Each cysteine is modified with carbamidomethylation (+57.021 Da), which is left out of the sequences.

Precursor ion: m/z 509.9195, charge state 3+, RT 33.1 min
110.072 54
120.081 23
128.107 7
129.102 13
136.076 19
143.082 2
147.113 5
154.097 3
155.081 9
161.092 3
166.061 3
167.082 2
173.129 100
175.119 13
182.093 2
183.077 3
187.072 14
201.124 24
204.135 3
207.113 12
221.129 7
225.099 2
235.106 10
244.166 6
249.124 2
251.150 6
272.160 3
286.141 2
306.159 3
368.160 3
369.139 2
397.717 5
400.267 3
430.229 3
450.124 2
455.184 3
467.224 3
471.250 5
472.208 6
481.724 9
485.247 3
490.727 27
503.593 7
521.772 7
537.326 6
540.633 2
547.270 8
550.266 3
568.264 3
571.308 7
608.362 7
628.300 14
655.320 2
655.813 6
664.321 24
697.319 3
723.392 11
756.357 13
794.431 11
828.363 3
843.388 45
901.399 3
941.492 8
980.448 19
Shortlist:
1) QAGEVTFADAHRPK with an M+1 precursor (prob. 90%)
Theoretical neutral mass: 1525.7637 Da | Intensity explained: 31% | Order not fixed by the main ion series: Q1-E4
Fragment matches:
| m/z | ion |
|---|---|
| 147.113 | y(1) |
| 244.166 | y(2) |
| 400.267 | y(3) |
| 537.326 | y(4) |
| 608.362 | y(5) |
| 723.392 | y(6) |
| 794.431 | y(7) |
| 397.717 | y(7)(2+) |
| 941.492 | y(8) |
| 471.250 | y(8)(2+) |
| 521.772 | y(9)(2+) |
| 571.308 | y(10)(2+) |
| 129.102 | y(1)-18 |
| 182.093 | b(2)-18 |
| 183.077 | b(2)-17 |
| 368.160 | b(4)-18 |
| 369.139 | b(4)-17 |
| 467.224 | b(5)-18 |
| 568.264 | b(6)-18 |
| 901.399 | b(9)-18 |
| 503.593 | precursor-18(3+) |
| 286.141 | int GEV |
| 110.072 | imm H |
| 120.081 | imm F |

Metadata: Taxonomy: Homo sapiens. Experimental condition: material: cells; genotype: EGFR T1041A; treatment: EGF; extract: EGFR immunoprecipitate; method: AP-MS, Q Exactive. The peptides result from digestion with trypsin. The spectra were recorded with HCD fragmentation.